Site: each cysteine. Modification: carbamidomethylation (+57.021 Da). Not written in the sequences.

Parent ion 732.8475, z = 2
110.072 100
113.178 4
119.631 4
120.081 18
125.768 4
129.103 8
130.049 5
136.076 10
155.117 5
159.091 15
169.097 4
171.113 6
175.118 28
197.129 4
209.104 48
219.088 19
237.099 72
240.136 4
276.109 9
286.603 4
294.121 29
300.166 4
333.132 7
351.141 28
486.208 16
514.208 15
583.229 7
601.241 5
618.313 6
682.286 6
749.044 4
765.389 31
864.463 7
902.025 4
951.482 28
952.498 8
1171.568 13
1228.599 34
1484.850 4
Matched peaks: 175.118: y(1)+; 618.313: y(6)+; 765.389: y(7)+; 864.463: y(8)+; 951.482: y(9)+; 1171.568: y(11)+; 1228.599: y(12)+; 237.099: b(2)+; 294.121: b(3)+; 351.141: b(4)+; 514.208: b(5)+; 601.241: b(6)+; 219.088: b(2)-H2O+; 276.109: b(3)-H2O+; 333.132: b(4)-H2O+; 583.229: b(6)-H2O+; 682.286: b(7)-H2O+; 209.104: a(2)+; 486.208: a(5)+; 110.072: H immonium; 120.081: F immonium; 136.076: Y immonium
Likeliest peptide: (+27.99)-AHGGYSVFTGVGER [90%]
Elemental formula: C64H93N19O21 | Calculated mass: 1463.6793 Da | Precursor error: +0.8 ppm | Explained intensity: 85% | Bond coverage: 8 of 13 | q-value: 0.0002 | Protein: ATP synthase subunit beta (SMACR_04164, A0A8S8ZKG8) | Position in protein: 215-228

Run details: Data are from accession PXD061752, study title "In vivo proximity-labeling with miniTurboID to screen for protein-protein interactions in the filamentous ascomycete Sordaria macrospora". Species: Sordaria macrospora. Experimental condition: material: mycelium, biotin affinity-enriched proteins; medium: Biomalt maize medium. For digestion, trypsin was used. These spectra were measured on Q Exactive HF. These are deconvoluted peaks, so an ion of higher charge, the precursor included, can appear at its 1+ m/z.